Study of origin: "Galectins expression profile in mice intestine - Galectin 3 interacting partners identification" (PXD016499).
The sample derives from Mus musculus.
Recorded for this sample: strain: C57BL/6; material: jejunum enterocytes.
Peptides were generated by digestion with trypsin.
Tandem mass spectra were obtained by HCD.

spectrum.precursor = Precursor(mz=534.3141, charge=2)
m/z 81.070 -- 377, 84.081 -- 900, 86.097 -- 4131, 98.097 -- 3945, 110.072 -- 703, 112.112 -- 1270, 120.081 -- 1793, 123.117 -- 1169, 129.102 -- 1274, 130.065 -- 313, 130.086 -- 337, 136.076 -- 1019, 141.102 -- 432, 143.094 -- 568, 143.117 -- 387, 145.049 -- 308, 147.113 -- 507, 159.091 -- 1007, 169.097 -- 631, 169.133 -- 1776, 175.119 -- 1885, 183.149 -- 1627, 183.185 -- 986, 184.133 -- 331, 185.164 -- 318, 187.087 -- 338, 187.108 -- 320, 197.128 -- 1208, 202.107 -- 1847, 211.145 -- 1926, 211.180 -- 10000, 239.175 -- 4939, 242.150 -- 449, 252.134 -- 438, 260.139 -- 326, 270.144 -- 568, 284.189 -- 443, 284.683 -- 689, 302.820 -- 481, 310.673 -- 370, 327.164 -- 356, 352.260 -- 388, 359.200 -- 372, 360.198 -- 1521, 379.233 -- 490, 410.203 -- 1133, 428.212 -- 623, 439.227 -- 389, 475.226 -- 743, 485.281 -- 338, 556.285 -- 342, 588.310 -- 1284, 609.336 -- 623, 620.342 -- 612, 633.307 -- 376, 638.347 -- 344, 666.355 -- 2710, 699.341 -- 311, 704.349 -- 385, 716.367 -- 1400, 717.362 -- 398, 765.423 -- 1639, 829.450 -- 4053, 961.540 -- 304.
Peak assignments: 175.119 is y1, 360.198 is y3, 475.226 is y4, 588.310 is y5, 716.367 is y6, 829.450 is y7, 239.175 is b2, 352.260 is b3, 699.341 is y6-NH3, 112.112 is a1, 211.180 is a2, 242.150 is int. LQ, 86.097 is immonium L/I
Match: [+26.0157]-IVLQIDNAR (prob. 0.80) or other (prob. 0.20)
Observed mass: 1066.614 Da